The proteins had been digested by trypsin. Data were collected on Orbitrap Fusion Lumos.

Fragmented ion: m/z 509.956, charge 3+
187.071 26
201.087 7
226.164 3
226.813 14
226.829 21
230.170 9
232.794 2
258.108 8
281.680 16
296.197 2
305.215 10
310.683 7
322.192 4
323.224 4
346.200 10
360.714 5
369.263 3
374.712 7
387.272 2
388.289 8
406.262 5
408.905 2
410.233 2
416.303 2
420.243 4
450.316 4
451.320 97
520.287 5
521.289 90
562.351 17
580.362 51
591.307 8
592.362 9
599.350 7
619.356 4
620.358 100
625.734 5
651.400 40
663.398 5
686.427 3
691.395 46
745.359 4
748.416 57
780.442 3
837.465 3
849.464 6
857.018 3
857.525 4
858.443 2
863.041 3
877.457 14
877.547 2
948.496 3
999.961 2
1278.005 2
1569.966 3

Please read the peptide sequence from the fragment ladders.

Taking the precursor at m/z 509.956 with its charge of 3+, we get a neutral mass of 1526.846 Da.

Series: y; read from: C-terminus; start: water plus a proton (19.018):
y1 451.320: +432.302 = K(+304.21)
y2 580.362: +129.042 = E
y3 651.400: +71.038 = A
y4 780.442: +129.042 = E
y5 837.465: +57.023 = G
The whole peptide (MH+) lies 690.39 above the last y ion, matching a gap of unknown composition

The b ladder begins at 1.007 (a proton) and is read from the N-terminus:
b1 406.262: +405.255 = T with the terminal +304.21
b2 521.289: +115.027 = D
b3 620.358: +99.069 = V
b4 691.395: +71.037 = A
b5 748.416: +57.021 = G
b6 877.457: +129.041 = E
b7 948.496: +71.039 = A
How far from the last b ion to MH+ minus water? 561.35 = maybe E + K(+304.21); order not shown

So the match is [+304.2071]-TDVAGEAEK[+304.2071], and its mass works out to 1526.844 Da.

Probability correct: 0.99
Peak identities: internal GE (187.071), internal EA (201.087), y1 2+ (226.164), internal AGE (258.108), y2-H2O 2+ (281.680), cleaved tag (305.215), b1 (406.262), y5-H2O 2+ (410.233), y1 (451.320), b2 (521.289), y2-H2O (562.351), y2 (580.362), a3 (592.362), b3 (620.358), y3 (651.400), a4 (663.398), b4 (691.395), b5 (748.416), y4 (780.442), y5 (837.465), a6 (849.464), b6 (877.457), b7 (948.496)